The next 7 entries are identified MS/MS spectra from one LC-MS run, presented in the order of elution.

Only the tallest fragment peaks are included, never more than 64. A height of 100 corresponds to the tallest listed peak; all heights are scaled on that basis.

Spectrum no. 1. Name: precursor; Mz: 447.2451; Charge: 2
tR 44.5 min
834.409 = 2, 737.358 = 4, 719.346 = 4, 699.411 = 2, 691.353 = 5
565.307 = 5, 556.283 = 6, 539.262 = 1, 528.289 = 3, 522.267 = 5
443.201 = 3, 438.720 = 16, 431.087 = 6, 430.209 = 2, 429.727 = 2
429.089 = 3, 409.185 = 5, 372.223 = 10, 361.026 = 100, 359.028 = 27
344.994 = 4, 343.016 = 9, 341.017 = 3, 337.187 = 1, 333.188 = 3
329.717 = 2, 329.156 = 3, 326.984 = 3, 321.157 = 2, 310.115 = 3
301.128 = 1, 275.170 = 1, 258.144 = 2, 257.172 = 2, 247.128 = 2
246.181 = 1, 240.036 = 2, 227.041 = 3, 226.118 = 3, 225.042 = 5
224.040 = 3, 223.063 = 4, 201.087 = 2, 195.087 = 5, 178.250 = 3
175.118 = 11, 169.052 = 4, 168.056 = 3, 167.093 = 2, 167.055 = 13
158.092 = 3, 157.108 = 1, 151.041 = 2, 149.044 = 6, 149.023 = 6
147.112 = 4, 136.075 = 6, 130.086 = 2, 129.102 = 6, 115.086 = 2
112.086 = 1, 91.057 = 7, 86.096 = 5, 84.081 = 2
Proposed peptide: GHDVIPQK [90%]
Bonds covered: 6 of 7 | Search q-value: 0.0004 | Precursor neutral mass: 892.476 Da
Peak labels: 147.112 = y1 +K; 275.170 = y2 +Q; 372.223 = y3 +P; 699.411 = y6 +DVI; 195.087 = b2 +GH; 310.115 = b3 +D; 409.185 = b4 +V; 522.267 = b5 +I; 129.102 = y1-H2O; 130.086 = y1-NH3; 258.144 = y2-NH3; 167.093 = a2; 84.081 = Imm-K-NH3; 86.096 = Imm-L/I
Another precursor seems to contribute: RGDNLYR, charge 2, m/z 447.23; its peaks: 175.118 = y1; 329.156 = b3; 443.201 = b4; 556.283 = b5; 565.307 = y4; 719.346 = b6; 737.358 = y6

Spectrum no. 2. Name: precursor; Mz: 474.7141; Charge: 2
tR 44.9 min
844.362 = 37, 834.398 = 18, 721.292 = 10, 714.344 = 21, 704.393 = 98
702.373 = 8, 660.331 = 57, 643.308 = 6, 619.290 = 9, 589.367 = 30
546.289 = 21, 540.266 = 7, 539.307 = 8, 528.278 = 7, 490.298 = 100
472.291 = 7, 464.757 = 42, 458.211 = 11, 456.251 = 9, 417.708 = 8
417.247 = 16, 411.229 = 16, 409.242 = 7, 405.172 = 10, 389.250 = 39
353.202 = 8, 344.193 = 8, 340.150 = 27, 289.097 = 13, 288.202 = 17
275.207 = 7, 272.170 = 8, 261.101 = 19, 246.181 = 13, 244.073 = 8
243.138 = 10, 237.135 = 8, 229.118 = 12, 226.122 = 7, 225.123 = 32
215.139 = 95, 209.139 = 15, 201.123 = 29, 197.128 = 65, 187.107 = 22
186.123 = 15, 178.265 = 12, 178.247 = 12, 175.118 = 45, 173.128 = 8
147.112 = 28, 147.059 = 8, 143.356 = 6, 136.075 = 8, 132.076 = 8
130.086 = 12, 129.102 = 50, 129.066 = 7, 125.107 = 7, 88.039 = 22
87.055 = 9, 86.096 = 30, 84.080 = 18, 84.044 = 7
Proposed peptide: NC[+71.0371]NEELR [90%]
Precursor neutral mass: 947.414 Da
Peak labels: 175.118 = y1 +R; 288.202 = y2 +L; 417.247 = y3 +E; 546.289 = y4 +E; 660.331 = y5 +N; 289.097 = b2 +NC[+71.0371]; 528.278 = y4-H2O; 643.308 = y5-NH3; 87.055 = a1; 261.101 = a2; 84.044 = Imm-E-H2O; 86.096 = Imm-L/I

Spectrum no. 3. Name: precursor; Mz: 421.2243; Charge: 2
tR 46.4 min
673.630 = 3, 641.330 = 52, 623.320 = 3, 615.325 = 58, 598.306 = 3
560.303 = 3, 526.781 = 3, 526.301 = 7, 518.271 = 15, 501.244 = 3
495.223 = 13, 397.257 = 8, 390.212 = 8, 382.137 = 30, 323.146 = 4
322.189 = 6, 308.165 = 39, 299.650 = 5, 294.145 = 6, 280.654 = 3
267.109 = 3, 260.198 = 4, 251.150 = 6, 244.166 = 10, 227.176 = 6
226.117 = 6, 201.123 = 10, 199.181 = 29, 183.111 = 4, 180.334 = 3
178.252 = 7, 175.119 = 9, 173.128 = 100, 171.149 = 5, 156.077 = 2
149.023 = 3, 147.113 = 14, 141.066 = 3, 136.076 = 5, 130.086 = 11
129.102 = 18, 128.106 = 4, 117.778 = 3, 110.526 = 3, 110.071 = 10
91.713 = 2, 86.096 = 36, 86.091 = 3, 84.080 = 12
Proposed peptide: SIDEHIK [98%]
Bonds covered: 5 of 6 | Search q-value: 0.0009 | Precursor neutral mass: 840.434 Da
Peak labels: 147.113 = y1 +K; 260.198 = y2 +I; 397.257 = y3 +H; 526.301 = y4 +E; 641.330 = y5 +D; 201.123 = b2 +SI; 129.102 = y1-H2O; 130.086 = y1-NH3; 623.320 = y5-H2O; 183.111 = b2-H2O; 173.128 = a2; 251.150 = internal-HI; 267.109 = internal-EH; 382.137 = internal-DEH; 495.223 = internal-IDEH; 84.080 = Imm-K-NH3; 86.096 = Imm-L/I; 110.071 = Imm-H

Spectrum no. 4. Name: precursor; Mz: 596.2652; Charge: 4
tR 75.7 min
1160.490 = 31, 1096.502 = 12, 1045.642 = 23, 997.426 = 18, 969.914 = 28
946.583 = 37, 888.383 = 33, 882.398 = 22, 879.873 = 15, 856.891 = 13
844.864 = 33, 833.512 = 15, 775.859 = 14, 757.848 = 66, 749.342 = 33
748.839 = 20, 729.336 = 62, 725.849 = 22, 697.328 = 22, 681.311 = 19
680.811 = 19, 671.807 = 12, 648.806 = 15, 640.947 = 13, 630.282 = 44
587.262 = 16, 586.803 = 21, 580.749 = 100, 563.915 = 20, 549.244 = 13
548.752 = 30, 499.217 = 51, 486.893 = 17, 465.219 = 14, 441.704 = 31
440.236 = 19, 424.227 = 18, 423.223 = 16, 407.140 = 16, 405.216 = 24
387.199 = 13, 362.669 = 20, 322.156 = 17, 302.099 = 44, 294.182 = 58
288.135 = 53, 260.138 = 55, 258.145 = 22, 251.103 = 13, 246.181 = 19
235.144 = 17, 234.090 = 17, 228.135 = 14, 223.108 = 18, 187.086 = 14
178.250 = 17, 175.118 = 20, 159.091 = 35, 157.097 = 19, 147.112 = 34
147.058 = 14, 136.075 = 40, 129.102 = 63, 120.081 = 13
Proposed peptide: GVTWYSC[+71.0371]GPTVYDASHM[+15.9949]GHAR [90%]
Precursor neutral mass: 2381.032 Da
Peak labels: 175.118 = y1 +R; 440.236 = y4 +GHA; 362.669 = y6++ +HM[+15.9949]; 882.398 = y8 +AS; 441.704 = y8++; 997.426 = y9 +D; 499.217 = y9++; 1160.490 = y10 +Y; 580.749 = y10++; 630.282 = y11++ +V; 680.811 = y12++ +T; 729.336 = y13++ +P; 757.848 = y14++ +G; 844.864 = y15++ +C[+71.0371]; 888.383 = y16++ +S; 969.914 = y17++ +Y; 157.097 = b2 +GV; 258.145 = b3 +T; 548.752 = y10-CH4SO++; 648.806 = y12-CH4SO++; 671.807 = y12-H2O++; 725.849 = y14-CH4SO++; 748.839 = y14-H2O++; 879.873 = y16-NH3++; 129.102 = a2; 223.108 = internal-YS-CO; 251.103 = internal-YS; 260.138 = internal-TW-CO; 288.135 = internal-TW; 136.075 = Imm-Y; 159.091 = Imm-W; 681.311 = y12++ M+1; 749.342 = y14-H2O++ M+1

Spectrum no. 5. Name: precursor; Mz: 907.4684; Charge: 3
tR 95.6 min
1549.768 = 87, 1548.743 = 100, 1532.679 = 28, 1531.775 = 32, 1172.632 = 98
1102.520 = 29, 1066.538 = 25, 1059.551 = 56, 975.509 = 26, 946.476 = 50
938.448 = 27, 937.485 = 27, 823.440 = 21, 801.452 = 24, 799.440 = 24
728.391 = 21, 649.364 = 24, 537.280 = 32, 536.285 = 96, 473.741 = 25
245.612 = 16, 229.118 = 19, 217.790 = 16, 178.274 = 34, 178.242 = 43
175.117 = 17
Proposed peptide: LRDTLEAM[+15.9949]LLPASLNENSSIPYTR [90%]
Bonds covered: 10 of 23 | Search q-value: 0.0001 | Precursor neutral mass: 2719.383 Da
Peak labels: 175.117 = y1 +R; 536.285 = y4 +PYT; 649.364 = y5 +I; 823.440 = y7 +SS; 937.485 = y8 +N; 1548.743 = y14; 728.391 = b6; 799.440 = b7 +A; 946.476 = b8 +M[+15.9949]; 473.741 = b8++; 1059.551 = b9 +L; 1172.632 = b10 +L

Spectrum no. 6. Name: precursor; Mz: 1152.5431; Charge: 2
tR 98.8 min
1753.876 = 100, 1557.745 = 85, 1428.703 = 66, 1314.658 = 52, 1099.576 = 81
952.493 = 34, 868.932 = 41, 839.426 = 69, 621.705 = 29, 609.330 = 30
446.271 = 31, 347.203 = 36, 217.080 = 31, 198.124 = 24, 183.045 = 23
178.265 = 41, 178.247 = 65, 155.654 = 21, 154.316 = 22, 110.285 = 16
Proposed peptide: GYSENPVENSQFLTEYVATR [99%]
Bonds covered: 10 of 19 | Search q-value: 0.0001 | Precursor neutral mass: 2303.072 Da
Peak labels: 347.203 = y3 +ATR; 446.271 = y4 +V; 609.330 = y5 +Y; 839.426 = y7 +TE; 952.493 = y8 +L; 1099.576 = y9 +F; 1314.658 = y11 +SQ; 1428.703 = y12 +N; 1557.745 = y13 +E; 1753.876 = y15 +PV; 868.932 = y15-NH3++; 217.080 = internal-SE

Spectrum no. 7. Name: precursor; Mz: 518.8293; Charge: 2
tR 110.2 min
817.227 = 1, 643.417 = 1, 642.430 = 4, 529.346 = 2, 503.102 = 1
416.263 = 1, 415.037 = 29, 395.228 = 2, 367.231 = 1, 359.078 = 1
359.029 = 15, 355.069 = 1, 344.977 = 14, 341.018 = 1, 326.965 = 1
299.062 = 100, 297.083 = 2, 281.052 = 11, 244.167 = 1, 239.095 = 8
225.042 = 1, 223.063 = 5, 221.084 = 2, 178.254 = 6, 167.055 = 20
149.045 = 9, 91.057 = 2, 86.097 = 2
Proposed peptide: [-17.0265]-QIAVLLLQR [90%]
Bonds covered: 3 of 8 | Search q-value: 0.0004 | Precursor neutral mass: 1035.644 Da
Peak labels: 416.263 = y3 +LQR; 529.346 = y4 +L; 642.430 = y5 +L; 395.228 = b4; 367.231 = a4; 86.097 = Imm-L/I

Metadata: Sample conditions: organism: Saccharomyces cerevisiae. Digestion of the proteins employed trypsin. Which fragmentation method? HCD.